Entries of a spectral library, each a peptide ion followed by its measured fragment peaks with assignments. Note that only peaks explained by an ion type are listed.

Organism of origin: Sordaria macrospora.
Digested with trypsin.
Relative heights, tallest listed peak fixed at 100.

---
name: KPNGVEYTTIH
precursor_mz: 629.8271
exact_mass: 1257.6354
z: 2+
peaks:
  - mass_to_charge: 101.108
    i: 2
    assignment: "a1"
  - mass_to_charge: 102.055
    i: 5
    assignment: "Imm-E"
  - mass_to_charge: 110.071
    i: 49
    assignment: "Imm-H"
  - mass_to_charge: 136.076
    i: 6
    assignment: "Imm-Y"
  - mass_to_charge: 156.077
    i: 100
    assignment: "y1"
  - mass_to_charge: 212.103
    i: 3
    assignment: "int(PN)"
  - mass_to_charge: 226.155
    i: 9
    assignment: "b2"
  - mass_to_charge: 251.150
    i: 3
    assignment: "y2-H2O"
  - mass_to_charge: 269.161
    i: 12
    assignment: "y2"
  - mass_to_charge: 323.173
    i: 4
    assignment: "b3-NH3"
  - mass_to_charge: 340.198
    i: 2
    assignment: "b3"
  - mass_to_charge: 368.192
    i: 2
    assignment: "int(PNGV)"
  - mass_to_charge: 471.255
    i: 2
    assignment: "y4"
  - mass_to_charge: 625.329
    i: 4
    assignment: "b6"
  - mass_to_charge: 788.390
    i: 3
    assignment: "b7"
  - mass_to_charge: 871.429
    i: 4
    assignment: "b8-H2O"
  - mass_to_charge: 889.444
    i: 4
    assignment: "b8"
  - mass_to_charge: 919.450
    i: 6
    assignment: "y8"
  - mass_to_charge: 972.474
    i: 10
    assignment: "b9-H2O"
  - mass_to_charge: 990.488
    i: 16
    assignment: "b9"
  - mass_to_charge: 1033.496
    i: 3
    assignment: "y9"
  - mass_to_charge: 1075.573
    i: 2
    assignment: "a10"
  - mass_to_charge: 1085.552
    i: 10
    assignment: "b10-H2O"
  - mass_to_charge: 1103.572
    i: 21
    assignment: "b10"
  - mass_to_charge: 1130.542
    i: 9
    assignment: "y10"
ID confidence: 0.99

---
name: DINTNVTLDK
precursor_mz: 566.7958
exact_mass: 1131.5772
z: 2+
peaks:
  - mass_to_charge: 84.081
    i: 8
    assignment: "Imm-K-NH3"
  - mass_to_charge: 86.097
    i: 38
    assignment: "Imm-L/I"
  - mass_to_charge: 87.056
    i: 5
    assignment: "Imm-N"
  - mass_to_charge: 88.039
    i: 8
    assignment: "a1"
  - mass_to_charge: 129.102
    i: 14
    assignment: "y1-H2O"
  - mass_to_charge: 130.086
    i: 3
    assignment: "y1-NH3"
  - mass_to_charge: 147.113
    i: 8
    assignment: "y1"
  - mass_to_charge: 187.144
    i: 2
    assignment: "int(TL-CO)"
  - mass_to_charge: 188.103
    i: 2
    assignment: "int(NT-CO)"
  - mass_to_charge: 197.128
    i: 1
    assignment: "int(TL-H2O)"
  - mass_to_charge: 198.088
    i: 1
    assignment: "int(NT-H2O)"
  - mass_to_charge: 201.123
    i: 100
    assignment: "a2"
  - mass_to_charge: 215.140
    i: 3
    assignment: "int(TL)"
  - mass_to_charge: 216.097
    i: 8
    assignment: "int(NT)"
  - mass_to_charge: 228.133
    i: 1
    assignment: "int(IN)"
  - mass_to_charge: 229.118
    i: 13
    assignment: "b2"
  - mass_to_charge: 244.130
    i: 2
    assignment: "y2-H2O"
  - mass_to_charge: 262.140
    i: 7
    assignment: "y2"
  - mass_to_charge: 315.168
    i: 2
    assignment: "a3"
  - mass_to_charge: 330.138
    i: 1
    assignment: "int(NTN)"
  - mass_to_charge: 343.160
    i: 2
    assignment: "b3"
  - mass_to_charge: 375.225
    i: 8
    assignment: "y3"
  - mass_to_charge: 416.216
    i: 1
    assignment: "int(TNVT)"
  - mass_to_charge: 429.213
    i: 1
    assignment: "int(NTNV)"
  - mass_to_charge: 443.737
    i: 2
    assignment: "y8-H2O²⁺"
  - mass_to_charge: 476.271
    i: 15
    assignment: "y4"
  - mass_to_charge: 557.335
    i: 1
    assignment: "y5-H2O"
  - mass_to_charge: 575.341
    i: 5
    assignment: "y5"
  - mass_to_charge: 689.382
    i: 11
    assignment: "y6"
  - mass_to_charge: 790.423
    i: 12
    assignment: "y7"
  - mass_to_charge: 886.453
    i: 7
    assignment: "y8-H2O"
  - mass_to_charge: 887.440
    i: 10
    assignment: "y8-NH3"
  - mass_to_charge: 904.474
    i: 27
    assignment: "y8"
ID confidence: 0.99